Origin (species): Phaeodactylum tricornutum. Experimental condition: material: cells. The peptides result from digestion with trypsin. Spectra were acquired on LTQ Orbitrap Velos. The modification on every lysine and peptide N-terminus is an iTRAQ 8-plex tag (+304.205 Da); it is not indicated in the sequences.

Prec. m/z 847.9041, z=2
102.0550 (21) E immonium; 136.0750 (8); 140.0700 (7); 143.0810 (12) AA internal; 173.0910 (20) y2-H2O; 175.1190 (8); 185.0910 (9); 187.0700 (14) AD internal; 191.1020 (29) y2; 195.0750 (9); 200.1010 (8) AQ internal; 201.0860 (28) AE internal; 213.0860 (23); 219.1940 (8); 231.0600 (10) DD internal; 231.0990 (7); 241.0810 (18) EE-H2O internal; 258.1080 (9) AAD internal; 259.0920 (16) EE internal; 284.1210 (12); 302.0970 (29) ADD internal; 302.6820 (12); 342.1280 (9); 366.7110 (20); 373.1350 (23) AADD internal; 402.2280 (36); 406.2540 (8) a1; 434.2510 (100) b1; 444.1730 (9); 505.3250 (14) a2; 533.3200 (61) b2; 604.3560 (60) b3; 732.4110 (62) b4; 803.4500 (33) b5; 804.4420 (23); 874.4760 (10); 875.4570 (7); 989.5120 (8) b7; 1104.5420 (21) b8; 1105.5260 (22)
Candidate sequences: {"EVAQAADDAAEETA": "confident, 99%"}
Modified residues: only the fixed ones
Molecular formula: C62[13C]7H111N18[15N]O30
Calculated mass: 1693.7949 Da
Error: -0.8 ppm
Explained intensity: 72%
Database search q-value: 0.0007
Taxon: Phaeodactylum tricornutum
Measured neutral mass: 1693.794 Da
Order taken from the database: A6-D7, A9-E12, T13-A14